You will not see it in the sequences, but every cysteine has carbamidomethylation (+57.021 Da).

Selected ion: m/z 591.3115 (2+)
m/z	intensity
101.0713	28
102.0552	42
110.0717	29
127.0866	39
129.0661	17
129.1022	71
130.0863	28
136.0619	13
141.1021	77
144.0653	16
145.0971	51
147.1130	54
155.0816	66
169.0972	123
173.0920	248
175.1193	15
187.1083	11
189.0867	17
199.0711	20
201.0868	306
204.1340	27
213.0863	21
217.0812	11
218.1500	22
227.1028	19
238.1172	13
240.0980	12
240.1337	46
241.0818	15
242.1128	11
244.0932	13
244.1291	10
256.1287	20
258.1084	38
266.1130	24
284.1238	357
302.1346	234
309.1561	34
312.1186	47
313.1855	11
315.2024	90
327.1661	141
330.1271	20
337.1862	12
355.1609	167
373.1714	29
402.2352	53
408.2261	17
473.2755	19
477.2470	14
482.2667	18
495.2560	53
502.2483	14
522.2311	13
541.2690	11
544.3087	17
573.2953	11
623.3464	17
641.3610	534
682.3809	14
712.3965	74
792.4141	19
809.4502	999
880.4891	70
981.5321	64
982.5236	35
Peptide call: AETAPAPAASPAK (confidence 99%)
Modifications: none; Chemical formula: C51H84N14O18; Theoretical neutral mass: 1180.6088 Da; Mass error: -0.3 ppm; Share of listed intensity explained: 84%; Cleavages seen: 11 of 12; Measured neutral mass: 1180.608 Da; Order not shown by the fragments: A1-E2
What each peak is: immonium E 102.0552, y1-H2O 129.1022, y1-NH3 130.0863, internal AP-CO 141.1021, y1 147.1130, internal AP 169.0972, a2 173.0920, b2 201.0868, y2 218.1500, internal ASP-H2O 238.1172, internal APA 240.1337, internal ASP 256.1287, b3-H2O 284.1238, b3 302.1346, y3 315.2024, internal PAAS 327.1661, internal APAP 337.1862, b4-H2O 355.1609, b4 373.1714, y4 402.2352, internal PAPAA 408.2261, y5 473.2755, y11-H2O++ 482.2667, internal PAPAAS 495.2560, y6 544.3087, y7-H2O 623.3464, y7 641.3610, y8 712.3965, y9 809.4502, y10 880.4891, y11 981.5321

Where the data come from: The analysed material came from Danio rerio. The sample: material: larval heads. Enzyme: trypsin. The spectra were recorded on Q Exactive. Note that fragments of known charge are reported as if singly charged.